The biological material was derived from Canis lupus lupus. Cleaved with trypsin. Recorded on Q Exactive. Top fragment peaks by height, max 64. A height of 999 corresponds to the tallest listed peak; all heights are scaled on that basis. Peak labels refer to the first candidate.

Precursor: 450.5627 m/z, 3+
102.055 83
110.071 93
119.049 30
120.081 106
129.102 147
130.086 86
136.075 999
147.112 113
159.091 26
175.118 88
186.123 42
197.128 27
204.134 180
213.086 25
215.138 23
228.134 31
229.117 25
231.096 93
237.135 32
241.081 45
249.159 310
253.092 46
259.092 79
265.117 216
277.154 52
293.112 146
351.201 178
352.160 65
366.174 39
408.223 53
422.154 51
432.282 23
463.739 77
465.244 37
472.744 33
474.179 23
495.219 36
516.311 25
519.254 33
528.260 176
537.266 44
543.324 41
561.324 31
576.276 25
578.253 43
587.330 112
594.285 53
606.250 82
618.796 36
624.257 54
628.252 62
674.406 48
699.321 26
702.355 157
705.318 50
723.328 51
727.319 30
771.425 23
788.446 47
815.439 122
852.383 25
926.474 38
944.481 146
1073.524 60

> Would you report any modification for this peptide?
No.

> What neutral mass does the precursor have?
1348.666 Da, found by subtracting 1.00728 from the m/z and multiplying the difference by 3.

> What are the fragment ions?
147.112: y1+, 204.134: y2+, 351.201: y3+, 587.330: y5+, 702.355: y6+, 815.439: y7+, 408.223: y7++, 944.481: y8+, 472.744: y8++, 1073.524: y9+, 537.266: y9++, 618.796: y10++, 277.154: b2+, 129.102: y1-H2O+, 130.086: y1-NH3+, 186.123: y2-H2O+, 926.474: y8-H2O+, 463.739: y8-H2O++, 528.260: y9-H2O++, 249.159: a2+, 229.117: internal ID, 231.096: internal EE-CO, 237.135: internal HV, 241.081: internal EE-H2O, 253.092: internal DH, 259.092: internal EE, 265.117: internal YE-CO, 293.112: internal YE, 352.160: internal DHV, 366.174: internal IDH, 422.154: internal YEE, 465.244: internal IDHV, 495.219: internal EIDH, 102.055: immonium E, 110.071: immonium H, 120.081: immonium F, 136.075: immonium Y

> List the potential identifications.
LYEEIDHVFGK
Assignment confidence: 99%
Other contenders: none